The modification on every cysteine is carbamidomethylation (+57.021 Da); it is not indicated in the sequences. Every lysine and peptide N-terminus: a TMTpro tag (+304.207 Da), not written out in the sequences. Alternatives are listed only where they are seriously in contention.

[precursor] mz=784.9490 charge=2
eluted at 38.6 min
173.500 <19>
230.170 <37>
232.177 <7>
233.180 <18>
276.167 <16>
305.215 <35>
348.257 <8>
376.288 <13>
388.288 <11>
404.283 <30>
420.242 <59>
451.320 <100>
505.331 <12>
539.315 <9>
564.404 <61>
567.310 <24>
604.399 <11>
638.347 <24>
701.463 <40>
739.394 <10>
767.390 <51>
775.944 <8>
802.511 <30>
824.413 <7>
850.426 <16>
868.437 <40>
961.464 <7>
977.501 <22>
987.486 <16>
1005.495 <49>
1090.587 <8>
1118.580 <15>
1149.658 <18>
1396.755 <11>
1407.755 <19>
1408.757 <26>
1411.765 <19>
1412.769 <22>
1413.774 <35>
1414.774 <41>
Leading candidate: DFAETHIK (secure)
Molecular formula: C59[13C]14H115N13[15N]4O20 | Cleavages seen: 7 of 7 | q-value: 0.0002 | Protein match: Leucine-rich PPR motif-containing protein, mitochondrial (Lrpprc, Q5SGE0) | Protein positions: 1090-1097 | Taxon: Rattus norvegicus | Neutral mass: 1567.883 Da | Residues whose order the peaks leave open: none
Matched peaks: 305.215 intact tag | 420.242 b1 | 451.320 y1 | 539.315 a2 | 564.404 y2 | 567.310 b2 | 638.347 b3 | 701.463 y3 | 739.394 a4 | 767.390 b4 | 775.944 prec-H2O^2+ | 802.511 y4 | 850.426 b5-H2O | 868.437 b5 | 977.501 a6 | 987.486 b6-H2O | 1005.495 b6 | 1090.587 a7 | 1118.580 b7 | 1149.658 y7

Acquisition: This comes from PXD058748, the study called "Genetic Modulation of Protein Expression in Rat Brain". organism=Rattus norvegicus. Sample conditions: material: whole brain. Peptides were generated by digestion with trypsin. For these measurements the instrument was Orbitrap Fusion and fragmentation was done by HCD.